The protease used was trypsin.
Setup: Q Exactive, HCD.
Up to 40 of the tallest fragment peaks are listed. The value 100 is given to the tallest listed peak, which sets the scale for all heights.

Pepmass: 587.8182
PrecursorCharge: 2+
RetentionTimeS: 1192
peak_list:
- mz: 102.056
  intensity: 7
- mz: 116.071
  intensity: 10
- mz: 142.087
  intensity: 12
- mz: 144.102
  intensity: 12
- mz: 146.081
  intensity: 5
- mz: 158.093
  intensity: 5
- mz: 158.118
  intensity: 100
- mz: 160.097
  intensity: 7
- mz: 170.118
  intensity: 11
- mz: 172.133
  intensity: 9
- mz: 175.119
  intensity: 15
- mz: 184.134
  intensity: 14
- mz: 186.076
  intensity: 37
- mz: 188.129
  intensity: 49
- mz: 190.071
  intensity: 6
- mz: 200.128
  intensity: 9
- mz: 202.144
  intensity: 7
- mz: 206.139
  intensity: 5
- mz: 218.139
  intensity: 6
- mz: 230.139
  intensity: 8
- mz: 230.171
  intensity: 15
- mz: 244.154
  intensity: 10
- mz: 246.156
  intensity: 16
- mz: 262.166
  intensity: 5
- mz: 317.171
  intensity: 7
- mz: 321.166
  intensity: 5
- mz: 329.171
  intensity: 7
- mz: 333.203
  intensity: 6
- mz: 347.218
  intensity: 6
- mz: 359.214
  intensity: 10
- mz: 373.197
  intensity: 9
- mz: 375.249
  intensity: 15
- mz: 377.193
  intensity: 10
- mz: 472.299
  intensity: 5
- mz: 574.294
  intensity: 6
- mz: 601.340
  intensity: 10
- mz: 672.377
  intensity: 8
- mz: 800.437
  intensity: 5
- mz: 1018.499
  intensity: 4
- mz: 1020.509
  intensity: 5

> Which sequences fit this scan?
[TMT6plex]-ELEAQEAR, probability 99%

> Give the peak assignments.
[(102.06, "Imm-E"), (158.09, "y1-17"), (175.12, "y1"), (230.17, "intact tag"), (246.16, "y2"), (359.21, "b1"), (472.30, "b2"), (574.29, "y5"), (601.34, "b3"), (672.38, "b4"), (800.44, "b5")]